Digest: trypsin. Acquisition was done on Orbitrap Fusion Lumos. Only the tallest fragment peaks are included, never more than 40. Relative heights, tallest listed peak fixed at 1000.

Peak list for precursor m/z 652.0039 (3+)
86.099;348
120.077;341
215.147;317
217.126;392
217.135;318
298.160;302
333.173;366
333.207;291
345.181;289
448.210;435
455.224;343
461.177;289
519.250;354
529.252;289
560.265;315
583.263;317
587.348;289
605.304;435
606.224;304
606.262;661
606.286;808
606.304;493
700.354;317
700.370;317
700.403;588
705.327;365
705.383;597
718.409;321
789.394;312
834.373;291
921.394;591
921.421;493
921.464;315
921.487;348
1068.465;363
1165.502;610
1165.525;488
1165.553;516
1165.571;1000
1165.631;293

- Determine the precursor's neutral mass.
  1952.990 Da [(m/z − 1.00728) × 3].

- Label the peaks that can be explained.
  606.262 y6, 921.421 y9, 1165.525 y11, 448.210 y4, 605.304 b5, 333.173 y3, 705.327 y7, 1068.465 y10, 519.250 y5, 86.099 immonium L/I, 120.077 immonium F, 215.147 a2, 583.263 y11²⁺, 700.370 b6-H2O, 560.265 internal PFSEV, 789.394 b7, 834.373 y8

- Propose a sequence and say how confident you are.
  EIFTNLAPFSEVSADGEK
Probability: 0.99

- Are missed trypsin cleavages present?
  None were missed.